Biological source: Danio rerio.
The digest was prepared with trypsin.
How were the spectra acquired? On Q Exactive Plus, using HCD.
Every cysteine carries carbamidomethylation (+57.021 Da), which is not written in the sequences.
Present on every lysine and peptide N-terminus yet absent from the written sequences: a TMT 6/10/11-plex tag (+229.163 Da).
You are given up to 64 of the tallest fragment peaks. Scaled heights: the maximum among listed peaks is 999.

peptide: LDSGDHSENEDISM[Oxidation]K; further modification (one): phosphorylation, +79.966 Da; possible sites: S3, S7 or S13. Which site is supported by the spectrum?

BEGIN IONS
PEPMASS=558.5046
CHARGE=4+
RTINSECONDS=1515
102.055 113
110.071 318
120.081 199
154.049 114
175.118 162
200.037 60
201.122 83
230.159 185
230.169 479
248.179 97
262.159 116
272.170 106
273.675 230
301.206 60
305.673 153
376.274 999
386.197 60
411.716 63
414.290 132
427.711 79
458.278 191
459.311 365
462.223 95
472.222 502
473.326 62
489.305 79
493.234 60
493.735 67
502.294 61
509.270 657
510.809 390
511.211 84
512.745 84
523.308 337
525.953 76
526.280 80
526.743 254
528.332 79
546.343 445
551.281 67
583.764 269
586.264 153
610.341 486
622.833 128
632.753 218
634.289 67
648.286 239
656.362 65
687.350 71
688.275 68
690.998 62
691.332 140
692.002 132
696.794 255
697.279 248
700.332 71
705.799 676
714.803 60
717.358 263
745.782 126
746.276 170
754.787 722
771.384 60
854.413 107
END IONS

Position of the modification: S7. Written out: LDSGDHS[Phospho]ENEDISM[Oxidation]K. Evidence: b6++ at 427.711, b5+ at 717.358 and b6+ at 854.413. Fits S7. Does not fit S3. y3+ at 610.341, b10++ at 697.279 and b11++ at 754.787 can be matched with the modification on S7, but not with it on S13.

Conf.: high, 99%
Explained peaks: 376.27 (y1+) | 523.31 (y2+) | 262.16 (y2++) | 610.34 (y3+) | 305.67 (y3++) | 458.28 (b2+) | 717.36 (b5+) | 854.41 (b6+) | 427.71 (b6++) | 511.21 (b7++) | 632.75 (b9++) | 697.28 (b10++) | 754.79 (b11++) | 459.31 (y2-CH4SO+) | 230.16 (y2-CH4SO++) | 546.34 (y3-CH4SO+) | 273.68 (y3-CH4SO++) | 462.22 (b7-H3PO4++) | 526.74 (b8-H3PO4++) | 583.76 (b9-H3PO4++) | 648.29 (b10-H3PO4++) | 688.28 (b10-H2O++) | 705.80 (b11-H3PO4++) | 745.78 (b11-H2O++) | 746.28 (b11-NH3++) | 201.12 (int(IS)) | 102.06 (imm. E) | 110.07 (imm. H) | 230.17 (tag ion)